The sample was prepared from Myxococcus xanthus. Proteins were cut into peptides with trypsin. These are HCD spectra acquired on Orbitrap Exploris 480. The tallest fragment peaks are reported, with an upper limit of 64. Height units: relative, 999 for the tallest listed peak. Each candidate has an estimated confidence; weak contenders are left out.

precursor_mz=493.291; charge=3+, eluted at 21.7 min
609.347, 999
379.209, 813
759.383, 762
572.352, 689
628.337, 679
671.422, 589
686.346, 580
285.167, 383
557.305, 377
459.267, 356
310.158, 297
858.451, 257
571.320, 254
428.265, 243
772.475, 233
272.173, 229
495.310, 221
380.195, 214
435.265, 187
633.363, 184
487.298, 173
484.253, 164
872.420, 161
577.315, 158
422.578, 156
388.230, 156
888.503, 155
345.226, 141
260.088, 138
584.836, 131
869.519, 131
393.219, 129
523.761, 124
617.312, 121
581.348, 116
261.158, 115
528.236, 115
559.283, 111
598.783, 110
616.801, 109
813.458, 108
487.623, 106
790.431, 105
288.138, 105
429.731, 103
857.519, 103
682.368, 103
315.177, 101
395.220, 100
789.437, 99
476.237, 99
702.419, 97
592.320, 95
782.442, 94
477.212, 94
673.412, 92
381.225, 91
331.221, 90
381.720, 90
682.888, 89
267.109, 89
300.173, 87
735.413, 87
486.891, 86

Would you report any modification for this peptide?
Modifications to report: none.

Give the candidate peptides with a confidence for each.
RQPLNPTVINLGR, secure

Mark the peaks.
b2 285.167, y3 345.226, b7-H2O++ 395.220, y8++ 435.265, y4 459.267, p-NH3+++ 487.623, b4 495.310, y5 572.352, a5 581.348, b5-NH3 592.320, b5 609.347, y6 671.422, y7 772.475, b7-H2O 789.437, b7-NH3 790.431, y8 869.519, b8-H2O 888.503

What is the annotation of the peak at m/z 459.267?
Peak m/z 459.267 -> y4: the last 4 residues (NLGR), charge 1+.